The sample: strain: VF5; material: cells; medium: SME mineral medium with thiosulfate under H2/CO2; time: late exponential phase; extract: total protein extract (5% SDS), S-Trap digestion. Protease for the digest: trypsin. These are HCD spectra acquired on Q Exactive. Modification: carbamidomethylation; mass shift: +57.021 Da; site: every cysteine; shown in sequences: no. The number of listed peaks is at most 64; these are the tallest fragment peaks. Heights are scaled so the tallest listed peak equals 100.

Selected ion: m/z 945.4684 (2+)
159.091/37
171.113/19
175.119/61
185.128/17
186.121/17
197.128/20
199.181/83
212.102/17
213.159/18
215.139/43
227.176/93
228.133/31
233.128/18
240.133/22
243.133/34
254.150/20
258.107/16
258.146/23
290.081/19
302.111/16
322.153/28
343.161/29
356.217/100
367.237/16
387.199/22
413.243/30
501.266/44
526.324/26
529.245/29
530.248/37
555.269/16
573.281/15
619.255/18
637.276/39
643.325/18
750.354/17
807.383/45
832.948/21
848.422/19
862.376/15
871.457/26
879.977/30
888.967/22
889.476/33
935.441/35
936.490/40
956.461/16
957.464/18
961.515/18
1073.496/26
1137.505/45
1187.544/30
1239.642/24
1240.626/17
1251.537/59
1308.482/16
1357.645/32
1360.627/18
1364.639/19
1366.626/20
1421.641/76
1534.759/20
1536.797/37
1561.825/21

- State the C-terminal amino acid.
  Arginine, R.

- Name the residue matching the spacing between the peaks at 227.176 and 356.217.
  The distance between the peaks is 129.041, which fits the residue mass of glutamate (E), 129.043.

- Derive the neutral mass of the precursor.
  It comes to 1888.922 Da, via (m/z − 1.00728) × 2.

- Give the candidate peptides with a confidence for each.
  ILEIGLNSDQGLWEM(ox)R (confidence 90%)

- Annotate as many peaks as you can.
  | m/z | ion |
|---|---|
| 159.091 | immonium W |
| 171.113 | int IG |
| 175.119 | y1 |
| 199.181 | a2 |
| 215.139 | int LE-CO |
| 227.176 | b2 |
| 228.133 | int LN |
| 243.133 | int LE |
| 322.153 | y2 |
| 356.217 | b3 |
| 387.199 | y3-CH4SO |
| 413.243 | int LEIG |
| 526.324 | b5 |
| 573.281 | y4-CH4SO |
| 619.255 | y4-H2O |
| 637.276 | y4 |
| 750.354 | y5 |
| 807.383 | y6 |
| 935.441 | y7 |
| 1073.496 | y9-CH4SO |
| 1137.505 | y9 |
| 1187.544 | y10-CH4SO |
| 1251.537 | y10 |
| 1357.645 | y12-CH4SO |
| 1364.639 | y11 |
| 1421.641 | y12 |
| 1534.759 | y13 |

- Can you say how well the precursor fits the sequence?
  The mass error is -6.9 ppm, as the calculated m/z is 945.4749.